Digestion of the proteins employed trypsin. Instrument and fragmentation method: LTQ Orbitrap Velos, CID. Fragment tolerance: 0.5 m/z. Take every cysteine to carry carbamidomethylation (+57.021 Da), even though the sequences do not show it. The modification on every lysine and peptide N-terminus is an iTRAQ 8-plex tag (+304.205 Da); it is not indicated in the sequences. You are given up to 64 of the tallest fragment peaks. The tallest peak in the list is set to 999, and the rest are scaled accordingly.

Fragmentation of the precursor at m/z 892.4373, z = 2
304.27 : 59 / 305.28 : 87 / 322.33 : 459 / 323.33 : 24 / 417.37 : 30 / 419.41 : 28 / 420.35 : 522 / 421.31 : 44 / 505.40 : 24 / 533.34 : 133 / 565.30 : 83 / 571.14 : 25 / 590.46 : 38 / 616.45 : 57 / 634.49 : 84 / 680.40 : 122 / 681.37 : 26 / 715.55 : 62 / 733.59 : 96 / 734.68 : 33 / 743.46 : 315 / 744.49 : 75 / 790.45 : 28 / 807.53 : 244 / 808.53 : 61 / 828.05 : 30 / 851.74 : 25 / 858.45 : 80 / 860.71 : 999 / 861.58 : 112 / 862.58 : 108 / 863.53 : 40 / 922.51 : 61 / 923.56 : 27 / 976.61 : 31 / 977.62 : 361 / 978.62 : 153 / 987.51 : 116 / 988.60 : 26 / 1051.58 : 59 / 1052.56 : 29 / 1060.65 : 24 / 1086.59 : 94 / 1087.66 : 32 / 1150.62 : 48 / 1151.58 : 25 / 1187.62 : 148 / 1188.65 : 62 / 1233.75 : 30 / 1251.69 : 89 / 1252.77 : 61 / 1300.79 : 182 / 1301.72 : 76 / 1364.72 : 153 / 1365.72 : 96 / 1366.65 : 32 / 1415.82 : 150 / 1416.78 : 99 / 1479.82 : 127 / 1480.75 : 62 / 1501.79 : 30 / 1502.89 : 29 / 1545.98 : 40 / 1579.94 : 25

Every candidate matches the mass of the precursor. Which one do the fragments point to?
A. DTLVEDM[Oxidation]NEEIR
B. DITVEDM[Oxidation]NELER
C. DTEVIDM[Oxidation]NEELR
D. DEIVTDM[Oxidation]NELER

DITVEDM[Oxidation]NELER, choice B.

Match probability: 99%
Assigned peaks: 304.27 y(2) | 417.37 y(3) | 420.35 b(1) | 421.31 b(1) iso1 | 505.40 a(2) | 533.34 b(2) | 616.45 b(3)-H2O | 634.49 b(3) | 715.55 b(4)-H2O | 733.59 b(4) | 734.68 b(4) iso1 | 790.45 y(6)-NH3 | 807.53 y(6) | 808.53 y(6) iso1 | 862.58 b(5) | 863.53 b(5) iso1 | 922.51 y(7) | 923.56 y(7) iso1 | 977.62 b(6) | 978.62 b(6) iso1 | 1051.58 y(8) | 1052.56 y(8) iso1 | 1150.62 y(9) | 1151.58 y(9) iso1 | 1233.75 y(10)-H2O | 1251.69 y(10) | 1252.77 y(10) iso1 | 1364.72 y(11) | 1365.72 y(11) iso1